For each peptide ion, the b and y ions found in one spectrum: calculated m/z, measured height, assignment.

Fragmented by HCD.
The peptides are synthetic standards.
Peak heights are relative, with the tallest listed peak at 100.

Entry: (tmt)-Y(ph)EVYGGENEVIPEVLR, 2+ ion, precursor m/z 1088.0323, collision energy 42
- (175.12,71) y1
- (288.20,14) y2
- (387.27,34) y3
- (473.20,54) b1
- (516.31,4) y4
- (602.24,100) b2
- (613.37,59) y5
- (701.31,48) b3
- (726.45,16) y6
- (825.52,17) y7
- (864.37,29) b4
- (921.40,12) b5
- (954.56,5) y8
- (978.42,12) b6
- (1068.60,12) y9
- (1107.46,11) b7
- (1221.50,7) b8
- (1254.67,6) y11
- (1311.69,15) y12
- (1350.55,13) b9
- (1449.61,5) b10
- (1474.75,14) y13
- (1573.82,6) y14
- (1702.86,4) y15

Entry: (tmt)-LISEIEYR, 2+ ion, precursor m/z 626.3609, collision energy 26
- (175.12,14) y1
- (338.18,93) y2
- (343.25,18) b1
- (456.34,11) b2
- (543.37,3) b3
- (580.31,13) y4
- (672.41,22) b4
- (709.35,1) y5
- (785.50,14) b5
- (796.38,11) y6
- (909.47,17) y7
- (914.54,100) b6
- (1077.60,11) b7

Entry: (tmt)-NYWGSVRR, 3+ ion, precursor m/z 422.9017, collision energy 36
- (175.12,100) y1
- (215.65,4) y3(2+)
- (259.16,5) y4(2+)
- (287.67,6) y5(2+)
- (331.22,2) y2
- (344.21,69) b1
- (380.71,8) y6(2+)
- (430.29,2) y3
- (462.25,10) y7(2+)
- (507.28,64) b2
- (517.32,4) y4
- (546.79,12) b7(2+)
- (574.34,16) y5
- (693.36,6) b3
- (750.38,11) b4
- (760.42,6) y6
- (837.41,5) b5
- (923.48,2) y7
- (936.48,3) b6

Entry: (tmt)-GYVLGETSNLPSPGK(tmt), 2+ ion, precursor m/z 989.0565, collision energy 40
- (287.19,35) b1
- (376.28,39) y1
- (433.30,10) y2
- (450.26,87) b2
- (530.35,100) y3
- (549.32,65) b3
- (617.38,17) y4
- (662.41,34) b4
- (714.43,57) y5
- (719.43,23) b5
- (827.52,7) y6
- (848.47,30) b6
- (941.56,3) y7
- (949.52,11) b7
- (1028.59,2) y8
- (1036.55,9) b8
- (1129.64,3) y9
- (1150.59,24) b9
- (1263.68,5) b10

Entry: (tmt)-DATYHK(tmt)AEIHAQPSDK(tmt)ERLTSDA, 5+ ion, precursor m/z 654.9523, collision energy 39
- (205.08,3) y2
- (345.20,30) b1
- (392.23,29) b6(3+)
- (409.21,13) b5(2+)
- (415.90,29) b7(3+)
- (416.23,44) b2
- (458.92,73) b8(3+)
- (496.61,12) b9(3+)
- (517.28,24) b3
- (542.30,18) b10(3+)
- (565.98,10) b11(3+)
- (574.83,27) y8(2+)
- (587.83,21) b6(2+)
- (595.31,7) y14(3+)
- (608.66,6) b12(3+)
- (623.35,26) b7(2+)
- (632.34,4) y9(2+)
- (633.00,6) y15(3+)
- (662.35,10) y6
- (675.86,5) y10(2+)
- (680.35,40) b4
- (687.87,100) b8(2+)
- (724.38,50) y11(2+)
- (744.42,38) b9(2+)
- (788.41,12) y12(2+)
- (791.39,3) y7
- (812.95,5) b10(2+)
- (817.40,7) b5
- (823.93,17) y13(2+)
- (892.46,6) y14(2+)
- (1447.76,5) y11